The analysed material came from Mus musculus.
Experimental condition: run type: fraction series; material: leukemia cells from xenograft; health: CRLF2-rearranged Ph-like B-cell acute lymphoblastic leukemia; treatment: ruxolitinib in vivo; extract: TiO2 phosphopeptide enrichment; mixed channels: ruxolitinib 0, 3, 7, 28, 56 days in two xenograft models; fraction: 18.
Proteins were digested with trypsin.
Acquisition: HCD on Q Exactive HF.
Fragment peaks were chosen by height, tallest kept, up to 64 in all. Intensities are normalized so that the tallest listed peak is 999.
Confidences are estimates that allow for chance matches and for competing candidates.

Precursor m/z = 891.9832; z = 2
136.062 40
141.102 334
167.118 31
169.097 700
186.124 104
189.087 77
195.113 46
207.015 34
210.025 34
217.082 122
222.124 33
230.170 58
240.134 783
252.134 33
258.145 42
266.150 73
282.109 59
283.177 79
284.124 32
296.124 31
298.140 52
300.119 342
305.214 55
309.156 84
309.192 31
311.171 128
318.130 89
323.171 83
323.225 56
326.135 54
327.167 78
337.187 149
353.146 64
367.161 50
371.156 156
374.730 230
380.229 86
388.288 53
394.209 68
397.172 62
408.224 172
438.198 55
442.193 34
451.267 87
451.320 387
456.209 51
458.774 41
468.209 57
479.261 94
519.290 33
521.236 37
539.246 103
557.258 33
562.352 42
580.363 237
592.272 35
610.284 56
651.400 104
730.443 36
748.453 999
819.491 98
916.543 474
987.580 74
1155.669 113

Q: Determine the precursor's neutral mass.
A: 1781.952 Da. Working: subtract the proton mass 1.00728 from the m/z, then multiply by 2.

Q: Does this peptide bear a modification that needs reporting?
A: Yes. To be listed: a TMTpro tag on K16.

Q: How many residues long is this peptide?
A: Residue count: 16.

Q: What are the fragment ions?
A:
m/z 451.320: y1 +K[+304.2071]
m/z 580.363: y2 +E
m/z 651.400: y3 +A
m/z 748.453: y4 +P
m/z 819.491: y5 +A
m/z 916.543: y6 +P
m/z 987.580: y7 +A
m/z 1155.669: y9 +PA
m/z 217.082: b2 +SE
m/z 318.130: b3 +T
m/z 557.258: b6 +APA
m/z 562.352: y2-H2O
m/z 730.443: y4-H2O
m/z 300.119: b3-H2O
m/z 371.156: b4-H2O
m/z 468.209: b5-H2O
m/z 539.246: b6-H2O
m/z 610.284: b7-H2O
m/z 189.087: a2
m/z 141.102: int. AP-CO
m/z 169.097: int. AP
m/z 240.134: int. APA
m/z 266.150: int. PAP
m/z 298.140: int. PAE
m/z 311.171: int. APAA
m/z 337.187: int. PAAP
m/z 408.224: int. PAAPA
m/z 479.261: int. PAAPAA
m/z 305.214: whole tag

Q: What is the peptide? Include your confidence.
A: SETAPAAPAAPAPAEK[+304.2071]
Probability correct: 99%